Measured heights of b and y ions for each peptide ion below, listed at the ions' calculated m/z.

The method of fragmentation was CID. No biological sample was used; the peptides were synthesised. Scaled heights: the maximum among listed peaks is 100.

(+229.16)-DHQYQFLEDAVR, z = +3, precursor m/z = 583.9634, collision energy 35
175.119 4 y1
230.629 3 y4++
241.632 3 b2++
274.187 2 y2
305.661 35 b3++
345.224 23 y3
387.193 29 b4++
451.222 100 b5++
460.251 16 y4
482.256 38 b2
489.256 6 y8++
524.756 47 b6++
570.788 8 y9++
589.294 17 y5
610.315 20 b3
634.817 2 y10++
645.819 13 b8++
702.378 46 y6
703.347 36 y11++
738.852 5 b10++
773.378 16 b4
788.386 4 b11++
849.446 57 y7
901.437 4 b5
977.505 19 y8
1140.568 7 y9

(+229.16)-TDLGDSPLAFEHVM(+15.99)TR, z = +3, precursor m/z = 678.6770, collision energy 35
276.167 6 y2
330.168 16 y5++
331.218 3 b1
394.690 6 y6++
423.202 23 y3
446.245 26 b2
468.224 23 y7++
503.742 29 y8++
522.270 39 y4
559.329 16 b3
560.284 6 y9++
608.811 39 y10++
616.350 16 b4
652.327 65 y11++
659.329 87 y5
709.840 3 y12++
731.377 100 b5
738.351 6 y13++
756.880 45 b12++
788.372 48 y6
794.893 19 y14++
806.414 29 b13++
818.409 84 b6
852.406 10 y15++
879.932 16 b14++
930.456 10 b15++
935.440 74 y7
1006.477 35 y8
1028.546 29 b8
1099.583 42 b9
1119.562 6 y9
1246.652 6 b10
1375.694 19 b11

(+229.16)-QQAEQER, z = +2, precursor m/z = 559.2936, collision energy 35
175.119 20 y1
304.162 3 y2
358.229 27 b1
380.683 2 y6++
432.220 56 y3
486.287 39 b2
632.300 14 y5
686.367 100 b4
760.358 25 y6
814.426 30 b5
943.468 54 b6

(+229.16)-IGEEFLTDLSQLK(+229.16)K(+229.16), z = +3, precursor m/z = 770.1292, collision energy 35
343.254 9 b1
367.270 2 y2++
376.276 13 y1
400.276 3 b2
423.812 9 y3++
487.842 7 y4++
529.318 14 b3
531.358 19 y5++
587.900 100 y6++
645.413 9 y7++
658.361 20 b4
695.937 8 y8++
733.534 19 y2
752.479 10 y9++
805.429 19 b5
826.013 26 y10++
846.618 13 y3
890.535 23 y11++
918.513 13 b6
955.056 6 y12++
967.056 27 b13++
974.676 9 y4
983.567 31 y13++
1019.561 10 b7
1061.708 12 y5
1134.588 60 b8
1174.792 5 y6
1247.672 6 b9
1289.819 3 y7
1334.704 3 b10
1390.867 3 y8
1462.763 2 b11
1575.847 2 b12

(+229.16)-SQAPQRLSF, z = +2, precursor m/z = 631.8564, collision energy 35
253.118 11 y2
317.202 17 b1
366.202 5 y3
374.211 2 y6++
409.730 1 y7++
445.261 37 b2
449.259 84 b6++
505.801 27 b7++
516.298 97 b3
522.303 8 y4
549.317 100 b8++
613.351 22 b4
650.362 2 y5
741.409 22 b5
747.415 52 y6
818.452 35 y7
897.510 1 b6
946.510 17 y8
1010.594 2 b7
1097.626 1 b8

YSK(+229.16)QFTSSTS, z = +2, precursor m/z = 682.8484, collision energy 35
207.098 3 y2
294.130 3 y3
381.162 5 y4
482.209 16 y5
492.771 8 b6++
536.287 19 b7++
557.801 8 y8++
579.803 38 b8++
601.317 3 y9++
608.361 27 b3
629.278 14 y6
630.327 100 b9++
736.419 27 b4
757.336 8 y7
883.488 46 b5
984.535 43 b6
1071.567 19 b7
1158.599 8 b8